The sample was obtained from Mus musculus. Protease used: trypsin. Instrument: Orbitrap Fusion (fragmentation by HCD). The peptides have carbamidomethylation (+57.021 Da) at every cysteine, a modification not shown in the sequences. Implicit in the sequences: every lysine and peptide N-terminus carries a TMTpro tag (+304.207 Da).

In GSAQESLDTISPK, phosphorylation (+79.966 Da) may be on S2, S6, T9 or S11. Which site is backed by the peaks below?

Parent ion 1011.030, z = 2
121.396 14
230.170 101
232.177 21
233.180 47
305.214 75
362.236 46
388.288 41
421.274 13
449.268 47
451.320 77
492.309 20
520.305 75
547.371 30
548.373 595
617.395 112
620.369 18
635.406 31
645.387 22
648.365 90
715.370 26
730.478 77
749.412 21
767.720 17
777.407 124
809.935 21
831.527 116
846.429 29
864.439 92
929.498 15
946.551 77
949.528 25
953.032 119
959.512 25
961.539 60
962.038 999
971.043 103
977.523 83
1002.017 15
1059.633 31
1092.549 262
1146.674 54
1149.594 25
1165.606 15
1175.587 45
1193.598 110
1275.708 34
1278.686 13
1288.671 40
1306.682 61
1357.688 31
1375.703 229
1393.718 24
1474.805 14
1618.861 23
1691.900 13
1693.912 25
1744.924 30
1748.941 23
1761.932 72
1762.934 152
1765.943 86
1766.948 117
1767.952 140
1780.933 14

S11 bears the modification, and the peptide is GSAQESLDTIS[Phospho]PK. For y3+ at 715.370, b9+ at 1193.598 and b10+ at 1306.682, S11 gives a match and placement on T9 gives none. Supporting ion data: b6+ at 864.439, b8+ at 1092.549 and b9+ at 1193.598. Fit: S11, not S6. ion(s): b5+ at 777.407, b8+ at 1092.549 and b9+ at 1193.598 | fits: S11 | does not fit: S2.

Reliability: near certain, 99%
Peak annotations:
305.214: tag ion
362.236: b1+
421.274: a2+
449.268: b2+
451.320: y1+
492.309: a3+
520.305: b3+
548.373: y2+
617.395: y3-H3PO4+
620.369: a4+
648.365: b4+
715.370: y3+
730.478: y4-H3PO4+
749.412: a5+
777.407: b5+
831.527: y5-H3PO4+
846.429: b6-H2O+
864.439: b6+
929.498: y5+
946.551: y6-H3PO4+
949.528: a7+
959.512: b7-H2O+
962.038: precursor-H3PO4++
977.523: b7+
1002.017: precursor-H2O++
1059.633: y7-H3PO4+
1092.549: b8+
1146.674: y8-H3PO4+
1165.606: a9+
1175.587: b9-H2O+
1193.598: b9+
1275.708: y9-H3PO4+
1278.686: a10+
1288.671: b10-H2O+
1306.682: b10+
1375.703: b11-H3PO4+
1474.805: y11-H3PO4+